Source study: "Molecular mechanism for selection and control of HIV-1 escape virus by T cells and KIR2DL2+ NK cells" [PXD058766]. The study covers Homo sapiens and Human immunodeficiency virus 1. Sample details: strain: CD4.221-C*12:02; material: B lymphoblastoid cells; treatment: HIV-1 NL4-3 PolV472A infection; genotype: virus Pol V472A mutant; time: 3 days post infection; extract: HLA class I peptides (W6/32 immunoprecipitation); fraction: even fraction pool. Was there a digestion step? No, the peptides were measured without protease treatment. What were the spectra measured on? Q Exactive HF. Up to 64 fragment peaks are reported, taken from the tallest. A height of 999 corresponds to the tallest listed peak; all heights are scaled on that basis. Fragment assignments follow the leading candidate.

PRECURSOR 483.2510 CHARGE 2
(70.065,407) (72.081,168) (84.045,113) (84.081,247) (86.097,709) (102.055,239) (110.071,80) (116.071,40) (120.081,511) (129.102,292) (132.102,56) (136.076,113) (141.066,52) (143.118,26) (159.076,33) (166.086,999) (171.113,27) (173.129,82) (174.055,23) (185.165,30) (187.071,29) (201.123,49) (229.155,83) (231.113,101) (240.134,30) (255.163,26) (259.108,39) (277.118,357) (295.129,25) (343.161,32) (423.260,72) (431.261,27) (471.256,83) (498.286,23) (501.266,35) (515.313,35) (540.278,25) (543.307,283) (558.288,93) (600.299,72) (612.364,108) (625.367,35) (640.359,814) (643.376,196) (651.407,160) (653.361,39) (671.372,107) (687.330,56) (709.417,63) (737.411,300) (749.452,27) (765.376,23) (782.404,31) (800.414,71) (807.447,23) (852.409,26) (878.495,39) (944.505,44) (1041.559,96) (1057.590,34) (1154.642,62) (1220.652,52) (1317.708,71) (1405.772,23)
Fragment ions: 166.09 = y(1) +F; 295.13 = y(2) +E; 765.38 = y(7); 852.41 = y(8) +S; 201.12 = b(2) +LS; 501.27 = b(5) +KGD; 558.29 = b(6) +G; 671.37 = b(7) +L; 800.41 = b(8) +E; 277.12 = y(2)-H2O; 540.28 = b(6)-H2O; 653.36 = b(7)-H2O; 782.40 = b(8)-H2O; 173.13 = a(2); 643.38 = a(7); 343.16 = internal GDGL; 84.05 = E-H2O immonium; 84.08 = K-NH3 immonium; 86.10 = L/I immonium; 102.06 = E immonium; 120.08 = F immonium
Candidate: LSKGDGLEF (confidence 99%)
Mods: none
Chemical formula: C43H68N10O15
Theoretical neutral mass: 964.4866 Da
Precursor error: +0.9 ppm
Explained intensity: 49%
Bonds covered: 6 of 8
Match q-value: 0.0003
Protein: Serine/threonine-protein kinase Chk1 (CHEK1, O14757)
Organism: Homo sapiens
Measured neutral mass: 964.487 Da
Residues the ladder does not order: K3-D5